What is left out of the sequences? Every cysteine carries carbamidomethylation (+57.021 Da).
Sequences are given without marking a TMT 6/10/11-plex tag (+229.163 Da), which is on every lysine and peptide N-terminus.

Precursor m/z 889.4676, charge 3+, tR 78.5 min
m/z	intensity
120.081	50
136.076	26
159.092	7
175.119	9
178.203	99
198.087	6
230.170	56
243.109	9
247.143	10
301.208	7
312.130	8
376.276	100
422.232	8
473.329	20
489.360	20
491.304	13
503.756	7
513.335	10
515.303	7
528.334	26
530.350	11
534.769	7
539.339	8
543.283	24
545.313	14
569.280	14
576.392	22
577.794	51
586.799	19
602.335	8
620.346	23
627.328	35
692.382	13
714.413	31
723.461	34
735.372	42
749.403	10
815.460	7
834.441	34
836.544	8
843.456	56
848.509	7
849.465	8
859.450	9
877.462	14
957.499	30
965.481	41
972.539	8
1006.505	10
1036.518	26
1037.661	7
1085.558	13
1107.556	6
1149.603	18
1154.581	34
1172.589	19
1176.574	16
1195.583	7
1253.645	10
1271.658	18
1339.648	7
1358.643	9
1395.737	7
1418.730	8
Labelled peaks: imm. F 120.081, imm. W 159.092, intact tag 230.170, internal NQ 243.109, internal VF 247.143, b1 301.208, y1 376.276, y2 491.304, b3 528.334, y3-18 602.335, y3 620.346, b4 714.413, y4 735.372, a5 815.460, y5 834.441, b5 843.456, b6 957.499, y6 965.481, y7 1036.518, b7 1085.558, y8 1149.603, b8-18 1154.581, b8 1172.589, b9-18 1253.645, b9 1271.658, y10 1395.737, b10 1418.730
Sequences that fit:
* ALNWENQSVFVLAMVDEDK (0.99)
Chemical formula: C114[13C]8H190N26[15N]2O36S | Monoisotopic mass: 2665.3827 Da | Error: -0.7 ppm | Explained intensity: 54% | Observed mass: 2665.381 Da | Cleavage: one end was not made by the enzyme | Residues whose order the peaks leave open: L2-N3

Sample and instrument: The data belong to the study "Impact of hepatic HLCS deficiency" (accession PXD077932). Species sampled: Mus musculus. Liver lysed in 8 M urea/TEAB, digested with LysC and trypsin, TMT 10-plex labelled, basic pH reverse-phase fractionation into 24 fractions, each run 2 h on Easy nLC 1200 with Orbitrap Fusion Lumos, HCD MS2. Recorded for this sample: run type: fraction series; material: liver; genotype: Hlcs floxed; time: 24 h fasted; tmt mix: eGFP-injected control and iCre-injected Hlcs liver knockout; fraction: 7. Proteins were cut into peptides with trypsin. Peptides were fragmented with HCD and the spectra were recorded on Orbitrap Fusion Lumos.